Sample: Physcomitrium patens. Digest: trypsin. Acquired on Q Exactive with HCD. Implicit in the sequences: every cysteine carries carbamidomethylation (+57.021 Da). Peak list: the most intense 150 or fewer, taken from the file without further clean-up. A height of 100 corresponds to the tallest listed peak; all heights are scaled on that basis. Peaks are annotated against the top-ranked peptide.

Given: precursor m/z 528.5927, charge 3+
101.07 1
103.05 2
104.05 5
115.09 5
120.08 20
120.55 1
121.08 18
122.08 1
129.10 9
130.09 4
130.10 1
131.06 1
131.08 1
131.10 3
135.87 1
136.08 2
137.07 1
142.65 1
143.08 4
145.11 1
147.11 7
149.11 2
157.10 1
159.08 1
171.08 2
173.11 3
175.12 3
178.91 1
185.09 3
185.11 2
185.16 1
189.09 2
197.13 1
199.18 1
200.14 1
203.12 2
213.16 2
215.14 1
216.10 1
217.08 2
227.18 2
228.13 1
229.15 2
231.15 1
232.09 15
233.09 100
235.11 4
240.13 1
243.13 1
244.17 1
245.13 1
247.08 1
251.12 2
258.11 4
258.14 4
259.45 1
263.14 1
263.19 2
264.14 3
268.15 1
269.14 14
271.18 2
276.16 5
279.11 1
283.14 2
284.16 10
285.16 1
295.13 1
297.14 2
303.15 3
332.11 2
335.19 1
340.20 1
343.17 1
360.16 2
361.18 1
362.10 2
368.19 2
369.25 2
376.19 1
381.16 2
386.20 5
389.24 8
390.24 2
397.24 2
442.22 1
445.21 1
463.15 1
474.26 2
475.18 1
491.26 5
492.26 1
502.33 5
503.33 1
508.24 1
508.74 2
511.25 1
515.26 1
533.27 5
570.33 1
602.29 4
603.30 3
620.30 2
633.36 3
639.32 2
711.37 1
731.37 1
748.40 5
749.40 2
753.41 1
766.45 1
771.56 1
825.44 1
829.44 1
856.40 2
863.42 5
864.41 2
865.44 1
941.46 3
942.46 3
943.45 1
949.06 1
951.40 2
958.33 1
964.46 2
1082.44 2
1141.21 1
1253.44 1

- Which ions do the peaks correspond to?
  imm(F)	120.08
y1-H2O	129.10
y3	389.24
y1	147.11
y7	863.42
b4	386.20
y2	276.16
y6	748.40
b5	533.27
y4	502.33
imm(M)	104.05
y2-H2O	258.14
b6-H2O	602.29
AAD internal	258.11
y1-NH3	130.09
b4-NH3++	185.09
y5	633.36
b9	951.40
b4-H2O	368.19
b6	620.30
DDM internal	362.10
TDD internal	332.11
DMI internal	360.16
y7 isotope	864.41
y6 isotope	749.40
b10	1082.44
y3 isotope	390.24
b3	271.18
y8	964.46
DDMI internal	475.18
y6-NH3	731.37
y4 isotope	503.33
b2	200.14
b5-H2O	515.26
TDDM internal	463.15

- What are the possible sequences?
  - KAADFSTDDMILEK (very high)

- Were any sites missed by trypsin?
  1, after K1.

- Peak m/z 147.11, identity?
  The ion y1 accounts for m/z 147.11: the last residue (K), charge 1+.